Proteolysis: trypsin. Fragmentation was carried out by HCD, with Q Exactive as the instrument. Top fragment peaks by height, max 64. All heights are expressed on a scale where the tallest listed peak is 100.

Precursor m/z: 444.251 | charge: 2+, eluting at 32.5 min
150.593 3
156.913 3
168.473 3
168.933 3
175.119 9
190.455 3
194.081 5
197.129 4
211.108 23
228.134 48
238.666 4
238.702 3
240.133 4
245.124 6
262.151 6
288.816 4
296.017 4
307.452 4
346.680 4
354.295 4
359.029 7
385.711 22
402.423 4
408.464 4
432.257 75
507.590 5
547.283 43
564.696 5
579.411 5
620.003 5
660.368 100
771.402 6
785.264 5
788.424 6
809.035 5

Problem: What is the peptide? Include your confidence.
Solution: VQLDGISR (almost certain, 99%)

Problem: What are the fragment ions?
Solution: [(175.119, "y1"), (211.108, "b2-NH3"), (228.134, "b2"), (245.124, "y2-NH3"), (262.151, "y2"), (385.711, "y7-H2O++"), (432.257, "y4"), (547.283, "y5"), (660.368, "y6"), (771.402, "y7-NH3"), (788.424, "y7")]

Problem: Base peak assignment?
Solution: m/z 660.368: y6, the last 6 residues (LDGISR), charge 1+.

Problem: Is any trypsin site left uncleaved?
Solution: No missed cleavages.

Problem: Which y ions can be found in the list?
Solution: y1, y2, y4, y5, y6 and y7.